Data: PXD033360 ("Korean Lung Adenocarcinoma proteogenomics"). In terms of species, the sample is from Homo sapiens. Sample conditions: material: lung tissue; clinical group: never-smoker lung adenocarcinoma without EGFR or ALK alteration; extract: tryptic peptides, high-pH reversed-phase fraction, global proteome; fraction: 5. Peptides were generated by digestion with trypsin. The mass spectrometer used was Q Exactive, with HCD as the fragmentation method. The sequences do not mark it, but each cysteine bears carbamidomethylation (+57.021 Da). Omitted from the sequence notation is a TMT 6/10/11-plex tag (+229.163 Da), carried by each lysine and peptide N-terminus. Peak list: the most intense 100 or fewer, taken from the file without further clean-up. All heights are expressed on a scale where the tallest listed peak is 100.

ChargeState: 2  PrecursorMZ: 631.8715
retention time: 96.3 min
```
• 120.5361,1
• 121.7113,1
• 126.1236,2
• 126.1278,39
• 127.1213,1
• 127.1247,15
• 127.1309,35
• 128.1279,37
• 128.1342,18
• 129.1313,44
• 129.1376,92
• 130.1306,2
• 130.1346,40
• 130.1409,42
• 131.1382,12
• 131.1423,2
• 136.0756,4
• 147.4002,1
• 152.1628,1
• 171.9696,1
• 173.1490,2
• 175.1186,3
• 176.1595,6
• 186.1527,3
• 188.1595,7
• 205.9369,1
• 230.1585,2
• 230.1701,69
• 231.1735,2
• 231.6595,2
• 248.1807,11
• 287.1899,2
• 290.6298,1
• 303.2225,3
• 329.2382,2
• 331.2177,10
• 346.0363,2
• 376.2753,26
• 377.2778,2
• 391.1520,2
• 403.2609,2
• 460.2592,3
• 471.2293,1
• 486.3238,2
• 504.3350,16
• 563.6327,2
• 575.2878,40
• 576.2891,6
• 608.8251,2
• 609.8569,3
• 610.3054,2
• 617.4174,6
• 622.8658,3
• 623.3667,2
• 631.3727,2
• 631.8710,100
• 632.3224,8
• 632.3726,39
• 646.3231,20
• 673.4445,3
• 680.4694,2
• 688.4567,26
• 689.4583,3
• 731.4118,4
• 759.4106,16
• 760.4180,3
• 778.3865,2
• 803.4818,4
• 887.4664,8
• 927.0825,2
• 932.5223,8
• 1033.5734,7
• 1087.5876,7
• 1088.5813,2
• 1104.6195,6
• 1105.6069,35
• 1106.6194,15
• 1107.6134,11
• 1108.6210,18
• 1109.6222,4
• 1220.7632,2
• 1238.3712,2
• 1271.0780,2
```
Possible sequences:
- TEDALQK, 0.99
Modified residues: only the fixed ones; Monoisotopic mass: 1261.7284 Da; Error: +0.1 ppm; Intensity explained: 80%; Bonds covered: 6 of 6; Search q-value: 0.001; Source protein: F-actin-uncapping protein LRRC16A (CARMIL1, Q5VZK9); Position in protein: 650-656; Measured neutral mass: 1261.728 Da
Annotated peaks:
376.2753 → y1
504.3350 → y2
617.4174 → y3
688.4567 → y4
803.4818 → y5
932.5223 → y6
331.2177 → b1
460.2592 → b2
575.2878 → b3
646.3231 → b4
759.4106 → b5
887.4664 → b6
486.3238 → y2-H2O
303.2225 → a1
731.4118 → a5
622.8658 → precursor-H2O(2+)
631.8710 → precursor(2+)
230.1701 → cleaved tag
126.1236 → tag reporter
126.1278 → tag reporter
127.1213 → tag reporter
127.1247 → tag reporter
127.1309 → tag reporter
128.1279 → tag reporter
128.1342 → tag reporter
129.1313 → tag reporter
129.1376 → tag reporter
130.1306 → tag reporter
130.1346 → tag reporter
130.1409 → tag reporter
131.1382 → tag reporter
131.1423 → tag reporter
231.1735 → cleaved tag M+1
377.2778 → y1 M+1
576.2891 → b3 M+1
623.3667 → precursor-H2O(2+) M+1
632.3726 → precursor(2+) M+1
689.4583 → y4 M+1
760.4180 → b5 M+1